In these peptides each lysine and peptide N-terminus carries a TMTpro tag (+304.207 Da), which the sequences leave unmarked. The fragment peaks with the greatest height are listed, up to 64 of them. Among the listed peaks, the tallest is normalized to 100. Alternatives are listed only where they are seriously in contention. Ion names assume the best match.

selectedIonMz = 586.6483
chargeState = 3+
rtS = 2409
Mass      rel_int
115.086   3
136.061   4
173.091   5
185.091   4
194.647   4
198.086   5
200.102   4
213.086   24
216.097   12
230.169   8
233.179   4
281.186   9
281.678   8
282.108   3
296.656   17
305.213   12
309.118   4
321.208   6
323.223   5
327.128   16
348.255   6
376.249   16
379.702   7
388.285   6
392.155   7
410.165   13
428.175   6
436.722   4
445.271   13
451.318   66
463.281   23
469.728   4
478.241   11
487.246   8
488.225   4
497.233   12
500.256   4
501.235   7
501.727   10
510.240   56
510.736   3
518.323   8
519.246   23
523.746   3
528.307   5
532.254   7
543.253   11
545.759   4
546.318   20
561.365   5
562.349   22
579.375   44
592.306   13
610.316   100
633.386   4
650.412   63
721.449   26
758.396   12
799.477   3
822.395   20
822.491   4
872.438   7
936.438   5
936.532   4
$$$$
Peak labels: 451.318 (y1), 579.375 (y2), 650.412 (y3), 721.449 (y4), 822.491 (y5), 936.532 (y6), 376.249 (b1), 463.281 (b2), 610.316 (b3), 822.395 (b5), 936.438 (b6), 561.365 (y2-H2O), 562.349 (y2-NH3), 281.678 (y2-NH3++), 633.386 (y3-NH3), 445.271 (b2-H2O), 546.318 (b3-CH4SO), 592.306 (b3-H2O), 758.396 (b5-CH4SO), 872.438 (b6-CH4SO), 348.255 (a1), 173.091 (int(TA)), 185.091 (int(PD-CO)), 198.086 (int(NT-H2O)), 200.102 (int(AQ)), 213.086 (int(PD)), 216.097 (int(NT)), 327.128 (int(PDN)), 428.175 (int(PDNT)), 305.213 (intact tag)
Leading candidate: ASM(+15.99)PDNTAAQK, almost certain, 99%
Modified residues: oxidation on M3
Elemental formula: C61[13C]14H126N16[15N]4O25S
Monoisotopic mass: 1756.9275 Da
Precursor error: -2.5 ppm
Explained intensity: 66%
Bond coverage: 9 of 10
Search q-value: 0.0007
Order not fixed by the main ion series: P4-D5

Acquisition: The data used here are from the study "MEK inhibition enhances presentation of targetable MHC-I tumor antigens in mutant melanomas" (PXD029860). Taxonomy: Homo sapiens. Conditions of this sample: strain: SK-MEL-28; material: melanoma cells. The proteins were cleaved with trypsin. Precursors were fragmented using HCD; instrument: Orbitrap Exploris 480.